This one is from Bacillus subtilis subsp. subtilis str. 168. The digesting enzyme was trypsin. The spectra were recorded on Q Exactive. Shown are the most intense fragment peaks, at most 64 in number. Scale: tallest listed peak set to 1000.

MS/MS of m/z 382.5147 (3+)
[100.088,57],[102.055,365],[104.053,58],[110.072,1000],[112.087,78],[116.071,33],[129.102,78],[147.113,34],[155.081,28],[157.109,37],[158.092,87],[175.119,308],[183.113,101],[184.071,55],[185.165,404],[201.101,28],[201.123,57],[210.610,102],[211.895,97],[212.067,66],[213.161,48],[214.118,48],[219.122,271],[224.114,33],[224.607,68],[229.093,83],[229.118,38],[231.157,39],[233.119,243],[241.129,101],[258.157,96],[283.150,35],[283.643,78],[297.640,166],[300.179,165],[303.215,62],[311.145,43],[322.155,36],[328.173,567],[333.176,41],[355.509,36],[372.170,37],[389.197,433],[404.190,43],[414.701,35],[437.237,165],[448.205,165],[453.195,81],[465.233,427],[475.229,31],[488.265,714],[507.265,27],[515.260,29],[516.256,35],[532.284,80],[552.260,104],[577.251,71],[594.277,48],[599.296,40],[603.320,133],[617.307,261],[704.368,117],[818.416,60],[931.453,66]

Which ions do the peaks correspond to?
175.119,y1
322.155,y2
453.195,y3
552.260,y4
328.173,b3
465.233,b4
233.119,b4^2
594.277,b5
297.640,b5^2
157.109,y1-18
158.092,y1-17
258.157,y2-64
389.197,y3-64
488.265,y4-64
617.307,y5-64
311.145,b3-17
448.205,b4-17
224.114,b4-18^2
224.607,b4-17^2
577.251,b5-17
300.179,a3
437.237,a4
201.123,int(EV-28)
229.118,int(EV)
102.055,Imm-E
104.053,Imm-M
110.072,Imm-H
112.087,Imm-R-17

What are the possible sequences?
RGNHEVMM[Oxidation]R
Certainty: 0.85
Other contenders: RGNHEVM[Oxidation]MR (confidence 0.15)

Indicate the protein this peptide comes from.
Aconitate hydratase A (citB, P09339), residues 726 to 734.

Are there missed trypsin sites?
1 (after R1).